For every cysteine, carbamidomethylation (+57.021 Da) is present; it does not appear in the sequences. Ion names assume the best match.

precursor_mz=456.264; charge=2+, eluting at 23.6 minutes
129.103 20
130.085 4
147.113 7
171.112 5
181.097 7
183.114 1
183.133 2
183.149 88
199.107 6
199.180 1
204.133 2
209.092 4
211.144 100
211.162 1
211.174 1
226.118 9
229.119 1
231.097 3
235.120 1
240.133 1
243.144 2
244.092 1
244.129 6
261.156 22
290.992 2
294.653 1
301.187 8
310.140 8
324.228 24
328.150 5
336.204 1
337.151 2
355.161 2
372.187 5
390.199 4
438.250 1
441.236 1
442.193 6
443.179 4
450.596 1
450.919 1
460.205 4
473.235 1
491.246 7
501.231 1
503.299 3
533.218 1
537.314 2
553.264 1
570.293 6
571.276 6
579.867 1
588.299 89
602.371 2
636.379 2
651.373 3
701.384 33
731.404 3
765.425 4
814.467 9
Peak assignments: 147.113 y1+ +K, 261.156 y2+ +N, 390.199 y3+ +E, 491.246 y4+ +T, 588.299 y5+ +P, 294.653 y5++, 701.384 y6+ +I, 814.467 y7+ +L, 211.144 b2+ +PL, 324.228 b3+ +I, 651.373 b6+ +PTE, 129.103 y1-H2O+, 130.085 y1-NH3+, 243.144 y2-H2O+, 244.129 y2-NH3+, 372.187 y3-H2O+, 473.235 y4-H2O+, 570.293 y5-H2O+, 571.276 y5-NH3+, 183.149 a2+, 171.112 internal PT-CO, 181.097 internal PT-H2O, 199.107 internal PT, 231.097 internal TE, 244.092 internal EN, 310.140 internal PTE-H2O, 328.150 internal PTE, 441.236 internal IPTE, 442.193 internal PTEN
Best match: PLIPTENK, probability 99%
Modified residues: none
Chemical formula: C41H70N10O13
Calculated mass: 910.5124 Da
Explained intensity: 87%
Bond coverage: 7 of 7
Organism: Dictyostelium discoideum
Order not fixed by the main ion series: none

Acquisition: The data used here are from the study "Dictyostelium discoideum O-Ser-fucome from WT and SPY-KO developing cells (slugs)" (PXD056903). Sample source (organism): Dictyostelium discoideum. Recorded for this sample: strain: AX3; genotype: wild type; treatment: immunoprecipitation with anti-O-Ser-fucose antibody; extract: anti-FOS immunoprecipitate. The enzyme used for digestion was trypsin. The measurements used Q Exactive Plus as the mass spectrometer and HCD for fragmentation.